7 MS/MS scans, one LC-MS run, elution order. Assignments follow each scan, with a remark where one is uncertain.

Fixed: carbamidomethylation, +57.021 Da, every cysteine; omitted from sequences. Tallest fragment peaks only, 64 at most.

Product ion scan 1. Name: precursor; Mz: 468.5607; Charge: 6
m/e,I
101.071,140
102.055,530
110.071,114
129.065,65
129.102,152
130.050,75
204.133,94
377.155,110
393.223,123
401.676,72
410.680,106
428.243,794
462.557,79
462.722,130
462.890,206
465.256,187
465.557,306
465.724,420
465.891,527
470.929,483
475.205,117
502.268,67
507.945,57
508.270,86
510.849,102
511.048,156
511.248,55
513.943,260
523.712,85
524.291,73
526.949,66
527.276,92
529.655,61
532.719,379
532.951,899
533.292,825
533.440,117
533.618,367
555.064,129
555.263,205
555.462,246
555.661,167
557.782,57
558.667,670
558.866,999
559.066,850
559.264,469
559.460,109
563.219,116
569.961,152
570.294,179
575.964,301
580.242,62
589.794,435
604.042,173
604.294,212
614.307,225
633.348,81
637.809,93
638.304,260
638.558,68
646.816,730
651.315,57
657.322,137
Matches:
1) QQHGEKEEDEGEQPRPFPFP(ox)RPR (confidence 0.15)
2) QQHGEKEEDEGEQPRPFPFPRP(ox)R (confidence 0.15)
3) QQHGEKEEDEGEQPRPFP(ox)FPRPR (confidence 0.10)
The doubt is over which residue is modified.
Neutral mass: 2805.321 Da
Peak labels (first sequence):
  393.223 y6²⁺
  428.243 y10³⁺
  470.929 y11³⁺
  513.943 y12³⁺
  532.951 y13³⁺
  575.964 y14³⁺
  614.307 y15³⁺
  657.322 y16³⁺
  580.242 b5
  524.291 y4-NH3
  633.348 y10-NH3²⁺
  377.155 b3-NH3
  563.219 b5-NH3
  410.680 b7-NH3²⁺
  475.205 b8-NH3²⁺
  532.719 b9-NH3²⁺
  101.071 a1
  465.557 p-H2O⁶⁺
  465.724 p-NH3⁶⁺
  102.055 E immonium
  110.071 H immonium
  465.891 p-NH3⁶⁺ 13C

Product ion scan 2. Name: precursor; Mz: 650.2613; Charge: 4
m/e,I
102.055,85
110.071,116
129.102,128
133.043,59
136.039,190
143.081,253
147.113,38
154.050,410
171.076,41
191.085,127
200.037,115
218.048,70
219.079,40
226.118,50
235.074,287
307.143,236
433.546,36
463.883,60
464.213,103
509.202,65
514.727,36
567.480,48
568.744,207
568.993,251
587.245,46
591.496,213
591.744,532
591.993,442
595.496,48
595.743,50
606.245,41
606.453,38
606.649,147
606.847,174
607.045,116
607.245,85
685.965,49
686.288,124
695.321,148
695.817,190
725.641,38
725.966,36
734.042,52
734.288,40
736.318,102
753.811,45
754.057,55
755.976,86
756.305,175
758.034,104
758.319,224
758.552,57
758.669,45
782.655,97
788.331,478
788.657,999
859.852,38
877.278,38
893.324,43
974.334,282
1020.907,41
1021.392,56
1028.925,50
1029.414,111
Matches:
1) SM(ox)PPQCSCEDIRLNSCHSDCK picked at isotope +1 (confidence 0.60)
2) SM(ox)PPQCSCEDIRLN(deam)SCHSDCK (confidence 0.15)
3) SM(ox)PPQ(deam)CSCEDIRLNSCHSDCK (confidence 0.05)
Neutral mass: 2597.016 Da (M+1 peak)
Peak labels (first sequence):
  147.113 y1
  307.143 y2
  509.202 y4
  893.324 y7
  695.321 y11²⁺
  463.883 y11³⁺
  1020.907 y16²⁺
  755.976 y18³⁺
  788.331 y19³⁺
  591.496 y19⁴⁺
  235.074 b2
  725.966 b18³⁺
  129.102 y1-H2O
  171.076 b2-CH4SO
  102.055 E immonium
  110.071 H immonium
  133.043 C(cam) immonium
  464.213 y11³⁺ 13C
  591.744 y19⁴⁺ 13C
  591.993 y19⁴⁺ 13C2
  695.817 y11²⁺ 13C
  756.305 y18³⁺ 13C

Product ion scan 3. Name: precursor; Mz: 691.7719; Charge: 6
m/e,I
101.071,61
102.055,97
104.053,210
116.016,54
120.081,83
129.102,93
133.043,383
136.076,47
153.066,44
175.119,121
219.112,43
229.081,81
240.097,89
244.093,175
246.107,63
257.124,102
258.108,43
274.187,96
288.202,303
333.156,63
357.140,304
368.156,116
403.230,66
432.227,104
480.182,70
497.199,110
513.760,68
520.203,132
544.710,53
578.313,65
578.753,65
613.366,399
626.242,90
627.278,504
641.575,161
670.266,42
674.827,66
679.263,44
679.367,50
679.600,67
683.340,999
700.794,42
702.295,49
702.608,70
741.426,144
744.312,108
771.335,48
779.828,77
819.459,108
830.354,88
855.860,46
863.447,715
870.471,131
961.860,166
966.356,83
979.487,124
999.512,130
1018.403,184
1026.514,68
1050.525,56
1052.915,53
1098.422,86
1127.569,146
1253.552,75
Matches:
1) KSDHSSSDDESSKPCCDLCMCTASM(ox)PPQCHCADIR (confidence 0.90)
Modifications: oxidation on M25 | Chemical formula: C158H253N51O64S8 | Neutral mass: 4144.588 Da
Peak labels:
  175.119 y1
  288.202 y2
  403.230 y3
  578.753 y9²⁺
  1253.552 y10
  627.278 y10²⁺
  700.794 y11²⁺
  779.828 y13²⁺
  830.354 y14²⁺
  544.710 b10²⁺
  744.312 b14²⁺
  961.860 b17²⁺
  641.575 b17³⁺
  1018.403 b18²⁺
  679.263 b18³⁺
  1098.422 b19²⁺
  101.071 Q immonium
  102.055 E immonium
  104.053 M immonium
  133.043 C(cam) immonium
  679.600 b18³⁺ 13C

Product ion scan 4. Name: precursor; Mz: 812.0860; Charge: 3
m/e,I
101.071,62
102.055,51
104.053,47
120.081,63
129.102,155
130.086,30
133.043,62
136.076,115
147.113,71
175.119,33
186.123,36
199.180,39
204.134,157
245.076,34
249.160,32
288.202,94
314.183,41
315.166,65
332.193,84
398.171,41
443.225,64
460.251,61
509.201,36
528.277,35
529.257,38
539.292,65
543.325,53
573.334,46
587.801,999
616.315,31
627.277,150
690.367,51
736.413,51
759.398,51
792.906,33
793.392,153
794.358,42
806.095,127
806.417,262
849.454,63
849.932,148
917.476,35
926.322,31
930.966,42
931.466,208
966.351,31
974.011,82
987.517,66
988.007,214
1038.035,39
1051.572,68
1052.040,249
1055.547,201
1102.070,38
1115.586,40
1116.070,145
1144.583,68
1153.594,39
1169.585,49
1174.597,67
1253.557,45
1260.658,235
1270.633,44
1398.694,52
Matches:
1) NALRRPSYTN(deam)GPQEIYIQQGK (confidence 0.80)
2) N(deam)ALRRPSYTNGPQEIYIQQGK (confidence 0.05)
The doubt is over which residue is modified.
Neutral mass: 2433.236 Da
Peak labels (first sequence):
  147.113 y1
  204.134 y2
  332.193 y3
  460.251 y4
  573.334 y5
  1260.658 y11
  1174.597 b10
  587.801 b10²⁺
  616.315 b11²⁺
  793.392 b14²⁺
  849.932 b15²⁺
  931.466 b16²⁺
  988.007 b17²⁺
  1052.040 b18²⁺
  1116.070 b19²⁺
  1144.583 b20²⁺
  129.102 y1-H2O
  130.086 y1-NH3
  186.123 y2-H2O
  314.183 y3-H2O
  315.166 y3-NH3
  443.225 y4-NH3
  806.417 p-NH3³⁺
  101.071 Q immonium
  102.055 E immonium
  136.076 Y immonium

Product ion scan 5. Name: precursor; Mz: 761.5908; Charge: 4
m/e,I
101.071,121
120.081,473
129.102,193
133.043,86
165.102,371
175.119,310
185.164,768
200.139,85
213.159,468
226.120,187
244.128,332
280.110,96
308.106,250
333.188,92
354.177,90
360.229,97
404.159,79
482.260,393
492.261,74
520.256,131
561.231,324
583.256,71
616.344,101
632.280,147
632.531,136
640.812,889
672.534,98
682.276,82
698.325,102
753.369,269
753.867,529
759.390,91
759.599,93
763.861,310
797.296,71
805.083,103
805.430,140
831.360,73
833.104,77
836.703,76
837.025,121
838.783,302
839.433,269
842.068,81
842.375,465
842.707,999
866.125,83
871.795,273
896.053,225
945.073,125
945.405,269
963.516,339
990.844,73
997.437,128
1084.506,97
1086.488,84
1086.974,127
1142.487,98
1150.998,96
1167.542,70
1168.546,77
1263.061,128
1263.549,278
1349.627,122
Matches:
1) LVFCPQQAEDDKCGDIGIS(-h2o)IDHDDGTR (confidence 0.15)
2) LVFCPQQAEDDKCGDIGISID(-h2o)HDDGTR (confidence 0.05)
3) LVFCPQQAEDDKCGDIGISIDHD(-h2o)DGTR (confidence 0.05)
4) LVFCPQQAEDDKCGDIGISIDHDD(-h2o)GTR (confidence 0.05)
The doubt is over which residue is modified.
Neutral mass: 3042.334 Da
Peak labels (first sequence):
  175.119 y1
  333.188 y3
  997.437 y9
  1167.542 y11
  640.812 y12²⁺
  698.325 y13²⁺
  213.159 b2
  360.229 b3
  520.256 b4
  185.164 a2
  492.261 a4
  354.177 int(PQQ)
  404.159 int(DKC)
  101.071 Q immonium
  120.081 F immonium
  133.043 C(cam) immonium
  1168.546 y11 13C

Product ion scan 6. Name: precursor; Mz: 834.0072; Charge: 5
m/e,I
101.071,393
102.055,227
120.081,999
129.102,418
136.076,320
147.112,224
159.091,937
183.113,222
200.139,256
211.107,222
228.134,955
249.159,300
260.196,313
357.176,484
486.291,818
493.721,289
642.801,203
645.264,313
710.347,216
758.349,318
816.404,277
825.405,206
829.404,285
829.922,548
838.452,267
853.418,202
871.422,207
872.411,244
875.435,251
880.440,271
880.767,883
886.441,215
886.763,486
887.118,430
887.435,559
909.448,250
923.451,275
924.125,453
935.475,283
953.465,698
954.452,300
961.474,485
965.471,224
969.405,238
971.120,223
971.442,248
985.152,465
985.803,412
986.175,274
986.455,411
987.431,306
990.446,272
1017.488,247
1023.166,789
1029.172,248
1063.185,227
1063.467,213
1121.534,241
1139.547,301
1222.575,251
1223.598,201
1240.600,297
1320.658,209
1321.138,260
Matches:
1) LNECQLNNLNALEPDHRVESEGGLIQTWN(-nh3)SQHPELK (confidence 0.30)
Neutral mass: 4165.000 Da
Peak labels:
  147.112 y1
  260.196 y2
  486.291 y4
  838.452 y7
  1121.534 y9
  1222.575 y10
  1320.658 y23²⁺
  880.767 y23³⁺
  961.474 y25³⁺
  985.152 y26³⁺
  1023.166 y27³⁺
  228.134 b2
  357.176 b3
  645.264 b5
  758.349 b6
  129.102 y1-H2O
  211.107 b2-NH3
  969.405 b8-NH3
  200.139 a2
  101.071 Q immonium
  102.055 E immonium
  159.091 W immonium

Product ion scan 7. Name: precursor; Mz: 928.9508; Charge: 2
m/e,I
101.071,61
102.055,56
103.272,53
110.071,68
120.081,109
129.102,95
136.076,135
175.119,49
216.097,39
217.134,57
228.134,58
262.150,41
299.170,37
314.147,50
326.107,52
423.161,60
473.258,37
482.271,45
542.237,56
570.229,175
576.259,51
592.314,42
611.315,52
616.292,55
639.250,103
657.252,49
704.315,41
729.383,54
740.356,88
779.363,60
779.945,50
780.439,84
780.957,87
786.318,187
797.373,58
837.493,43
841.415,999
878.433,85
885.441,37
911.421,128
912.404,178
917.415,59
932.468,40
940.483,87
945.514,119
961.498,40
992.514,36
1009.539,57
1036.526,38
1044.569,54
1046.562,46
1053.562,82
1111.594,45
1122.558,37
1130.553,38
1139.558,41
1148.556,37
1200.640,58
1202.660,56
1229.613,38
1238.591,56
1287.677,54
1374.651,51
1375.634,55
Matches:
1) N(-nh3)NNPFSFLVPPQESQR (confidence 0.25)
2) NN(-nh3)NPFSFLVPPQESQR (confidence 0.25)
3) NNN(-nh3)PFSFLVPPQESQR (confidence 0.25)
The doubt is over which residue is modified.
Neutral mass: 1855.887 Da
Peak labels (first sequence):
  175.119 y1
  841.415 y7
  940.483 y8
  1053.562 y9
  1200.640 y10
  1287.677 y11
  326.107 b3
  423.161 b4
  570.229 b5
  657.252 b6
  917.415 b8
  1036.526 y9-NH3
  592.314 y10-NH3²⁺
  639.250 b6-H2O
  786.318 b7-H2O
  542.237 a5
  216.097 int(SQ)
  101.071 Q immonium
  102.055 E immonium
  120.081 F immonium

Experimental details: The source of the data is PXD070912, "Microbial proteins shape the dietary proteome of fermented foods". The sample: material: tempeh; extract: SDS lysate, S-Trap tryptic peptides. Digest: trypsin. Data were collected with HCD fragmentation on Orbitrap Exploris 480.